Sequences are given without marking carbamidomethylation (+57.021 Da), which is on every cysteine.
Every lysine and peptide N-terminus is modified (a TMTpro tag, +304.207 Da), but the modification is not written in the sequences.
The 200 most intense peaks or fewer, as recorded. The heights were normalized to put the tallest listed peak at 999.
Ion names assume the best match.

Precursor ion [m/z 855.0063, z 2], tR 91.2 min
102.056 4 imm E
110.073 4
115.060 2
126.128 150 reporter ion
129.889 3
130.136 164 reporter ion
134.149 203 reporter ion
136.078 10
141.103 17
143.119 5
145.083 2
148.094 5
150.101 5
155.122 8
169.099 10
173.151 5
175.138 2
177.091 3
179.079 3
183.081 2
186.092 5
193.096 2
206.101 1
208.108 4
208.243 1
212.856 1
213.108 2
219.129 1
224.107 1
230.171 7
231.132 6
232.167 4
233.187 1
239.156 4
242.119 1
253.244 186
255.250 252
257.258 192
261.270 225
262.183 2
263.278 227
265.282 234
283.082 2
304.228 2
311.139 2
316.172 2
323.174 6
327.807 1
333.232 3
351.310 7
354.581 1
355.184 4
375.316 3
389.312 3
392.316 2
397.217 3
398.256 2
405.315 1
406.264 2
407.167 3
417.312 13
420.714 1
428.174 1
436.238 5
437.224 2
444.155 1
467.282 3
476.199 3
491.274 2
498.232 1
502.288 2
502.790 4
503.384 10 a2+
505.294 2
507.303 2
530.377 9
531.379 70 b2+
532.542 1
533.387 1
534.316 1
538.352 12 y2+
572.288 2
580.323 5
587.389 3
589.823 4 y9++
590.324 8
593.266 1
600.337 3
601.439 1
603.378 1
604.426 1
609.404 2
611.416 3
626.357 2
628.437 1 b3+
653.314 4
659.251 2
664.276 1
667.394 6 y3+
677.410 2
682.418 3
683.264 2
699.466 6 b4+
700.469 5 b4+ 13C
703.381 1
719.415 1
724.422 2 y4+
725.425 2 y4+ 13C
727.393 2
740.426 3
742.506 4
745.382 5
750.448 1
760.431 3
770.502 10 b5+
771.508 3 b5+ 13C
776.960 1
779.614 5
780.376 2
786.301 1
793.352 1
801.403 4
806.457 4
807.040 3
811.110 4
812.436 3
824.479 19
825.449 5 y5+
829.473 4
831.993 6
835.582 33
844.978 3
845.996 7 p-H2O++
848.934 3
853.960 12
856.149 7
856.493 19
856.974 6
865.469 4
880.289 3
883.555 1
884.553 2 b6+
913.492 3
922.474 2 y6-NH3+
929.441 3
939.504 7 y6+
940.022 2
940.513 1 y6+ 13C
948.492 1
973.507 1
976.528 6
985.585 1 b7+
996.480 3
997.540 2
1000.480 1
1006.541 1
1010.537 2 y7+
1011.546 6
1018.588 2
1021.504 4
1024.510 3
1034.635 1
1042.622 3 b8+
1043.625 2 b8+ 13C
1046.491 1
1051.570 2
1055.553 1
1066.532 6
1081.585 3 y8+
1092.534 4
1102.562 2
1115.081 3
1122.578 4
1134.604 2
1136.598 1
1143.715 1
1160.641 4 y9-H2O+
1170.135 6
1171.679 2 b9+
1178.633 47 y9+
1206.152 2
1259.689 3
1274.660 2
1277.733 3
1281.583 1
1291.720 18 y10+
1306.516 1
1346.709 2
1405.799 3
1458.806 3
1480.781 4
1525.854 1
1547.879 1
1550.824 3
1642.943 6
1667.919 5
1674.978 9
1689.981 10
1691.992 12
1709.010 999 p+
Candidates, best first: {"LIPAANTGESK": "90%"}
Precursor error: -2.1 ppm
Share of listed intensity explained: 48%
Backbone bonds with an ion: 9 of 10
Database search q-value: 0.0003
Taxon: Cricetulus griseus
Neutral mass: 1707.998 Da
Peptide ends: one end was not made by the enzyme
Order not fixed by the main ion series: S10-K11

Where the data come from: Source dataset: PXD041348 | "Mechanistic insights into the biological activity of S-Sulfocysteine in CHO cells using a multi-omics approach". Sample organism: Cricetulus griseus. Sample conditions: run type: fraction series; strain: CHO-K1 GS; material: cells; extract: tryptic peptides, high pH reversed-phase fraction; fraction: fraction 3. The digestion used trypsin. The mass spectrometer was timsTOF Pro.